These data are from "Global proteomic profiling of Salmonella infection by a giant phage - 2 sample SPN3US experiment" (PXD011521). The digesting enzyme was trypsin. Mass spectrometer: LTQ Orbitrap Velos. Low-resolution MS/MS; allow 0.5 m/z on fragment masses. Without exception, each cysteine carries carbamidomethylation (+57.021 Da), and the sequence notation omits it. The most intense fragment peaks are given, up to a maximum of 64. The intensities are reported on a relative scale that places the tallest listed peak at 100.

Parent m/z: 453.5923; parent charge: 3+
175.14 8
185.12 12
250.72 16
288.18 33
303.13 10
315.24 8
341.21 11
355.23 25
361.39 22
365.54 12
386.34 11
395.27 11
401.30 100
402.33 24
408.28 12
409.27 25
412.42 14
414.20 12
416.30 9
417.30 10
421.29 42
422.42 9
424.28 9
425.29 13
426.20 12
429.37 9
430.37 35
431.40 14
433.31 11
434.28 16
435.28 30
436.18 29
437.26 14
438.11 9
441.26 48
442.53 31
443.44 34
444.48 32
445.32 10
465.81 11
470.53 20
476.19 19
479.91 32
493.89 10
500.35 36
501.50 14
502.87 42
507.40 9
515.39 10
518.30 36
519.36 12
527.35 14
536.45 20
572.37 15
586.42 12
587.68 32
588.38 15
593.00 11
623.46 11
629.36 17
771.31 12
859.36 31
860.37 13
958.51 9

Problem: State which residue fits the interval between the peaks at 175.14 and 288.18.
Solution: Measured gap 113.04 versus residue mass 113.08: a match to leucine or isoleucine (L/I).

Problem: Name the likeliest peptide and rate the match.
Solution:
#1 ALGLYPDEVILR [99%]

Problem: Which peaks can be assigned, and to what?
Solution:
m/z 175.14: y1
m/z 185.12: b2
m/z 288.18: y2
m/z 315.24: y5^2+
m/z 355.23: b4
m/z 401.30: y3
m/z 402.33: y3 isotope
m/z 421.29: y7^2+
m/z 430.37: b8^2+
m/z 479.91: b9^2+
m/z 500.35: y4
m/z 501.50: y4 isotope
m/z 502.87: y8^2+
m/z 518.30: b5
m/z 519.36: b5 isotope
m/z 536.45: b10^2+
m/z 587.68: y10^2+
m/z 593.00: b11^2+
m/z 629.36: y5
m/z 859.36: b8
m/z 860.37: b8 isotope
m/z 958.51: b9